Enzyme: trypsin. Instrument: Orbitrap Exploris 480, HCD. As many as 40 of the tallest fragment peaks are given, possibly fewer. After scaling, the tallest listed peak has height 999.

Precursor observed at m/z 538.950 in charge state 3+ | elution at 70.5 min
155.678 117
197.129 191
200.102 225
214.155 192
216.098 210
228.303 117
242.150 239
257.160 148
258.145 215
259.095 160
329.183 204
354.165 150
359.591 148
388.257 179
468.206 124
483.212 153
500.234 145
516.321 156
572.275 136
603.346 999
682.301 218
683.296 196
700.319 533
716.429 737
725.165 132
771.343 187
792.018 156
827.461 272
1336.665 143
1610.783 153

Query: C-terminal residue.
Residue: lysine (K).

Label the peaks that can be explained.
y(3) 388.257, y(4) 516.321, y(5) 603.346, y(6) 716.429, b(2) 242.150, b(4) 500.234, b(6) 700.319, b(7) 771.343, y(2)-H2O 257.160, y(2)-NH3 258.145, y(7)-NH3 827.461, b(3)-NH3 354.165, b(4)-NH3 483.212, b(6)-H2O 682.301, b(6)-NH3 683.296, a(2) 214.155, int. AQ 200.102, int. SQ 216.098, int. EE 259.095, int. QIS 329.183

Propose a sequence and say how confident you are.
QLEEAEAQISQLQK
Match confidence: confident

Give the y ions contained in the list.
y3, y4, y5 and y6.